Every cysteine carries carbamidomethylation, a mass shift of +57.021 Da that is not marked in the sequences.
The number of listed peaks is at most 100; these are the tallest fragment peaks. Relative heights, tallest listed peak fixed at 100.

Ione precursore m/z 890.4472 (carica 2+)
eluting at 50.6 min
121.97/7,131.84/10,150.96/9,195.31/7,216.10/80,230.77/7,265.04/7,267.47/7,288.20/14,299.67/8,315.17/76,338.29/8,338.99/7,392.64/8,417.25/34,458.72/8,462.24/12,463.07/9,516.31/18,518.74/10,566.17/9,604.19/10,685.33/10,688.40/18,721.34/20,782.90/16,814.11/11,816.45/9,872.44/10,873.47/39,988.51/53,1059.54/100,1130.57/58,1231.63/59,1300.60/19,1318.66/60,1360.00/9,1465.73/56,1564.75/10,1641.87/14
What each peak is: 288.20 y2, 417.25 y3, 516.31 y4, 688.40 y6, 816.45 y7, 873.47 y8, 988.51 y9, 1059.54 y10, 1130.57 y11, 1231.63 y12, 1318.66 y13, 1465.73 y14, 782.90 y15^2, 216.10 b2, 315.17 b3, 462.24 b4, 721.34 b7
Suggested sequence: SQVFSTAADGQTAVEIR (secure, 99%)
Molecular formula: C75H122N22O28; Intensity explained: 77%; Bonds covered: 13 of 16; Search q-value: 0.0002; Protein: Iron-sulfur cluster biogenesis chaperone, mitochondrial (ssc1, P22774); Location: 466-482; Order taken from the database: S1-Q2, T12-A13, I16-R17

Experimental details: Origin (species): Schizosaccharomyces pombe. Sample details: strain: h- cwf28-TAP::KanMX4; genotype: Cwf28 C-terminally TAP-tagged; material: tandem affinity purification eluate from cells; treatment: bait: Cwf28-TAP; medium: YE + 5S, 32 °C; extract: tandem affinity purification, tryptic digest. The enzyme used for digestion was trypsin. Fragment spectra were generated by HCD and measured on LTQ Orbitrap Elite.